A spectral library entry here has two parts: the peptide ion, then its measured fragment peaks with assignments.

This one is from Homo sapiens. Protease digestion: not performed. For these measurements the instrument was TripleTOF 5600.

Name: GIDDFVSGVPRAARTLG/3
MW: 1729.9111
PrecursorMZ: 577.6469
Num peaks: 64
120.082 13 imm. F
129.104 3
143.118 38 a2
171.114 9 b2
216.122 7
231.062 4 internal DD
235.109 4 internal DF-CO
244.130 3 internal VSG
263.104 3 internal DF
286.135 7 b3
356.139 2
378.131 6 internal DDF
401.177 3
431.173 3
435.150 3
455.221 4
477.204 3 internal DDFV
503.268 2
548.233 4 b5
666.405 5
679.318 3
723.897 3
723.922 3
780.954 7
781.407 21
824.457 9
824.470 8 y8-NH3
824.485 14
841.506 6 y8
980.574 2 y10-NH3
980.594 3
997.601 10 y10
997.621 3
1067.571 5
1067.585 2
1067.606 8 y11-NH3
1067.618 6
1067.633 4
1084.627 32 y11
1084.658 16
1166.668 2 y12-NH3
1183.634 2
1183.663 10
1183.730 35
1330.719 5
1330.756 45 y13
1330.803 15
1330.854 3
1445.783 6 y14
1445.800 28
1446.760 3
1542.783 3
1542.812 5 b15
1542.842 5
1542.900 3
1555.740 3
1560.822 100 y15
1560.945 2
1729.761 8
1729.801 13
1729.824 35
1729.878 27
1729.988 6
1730.985 5
Conf.: 0.99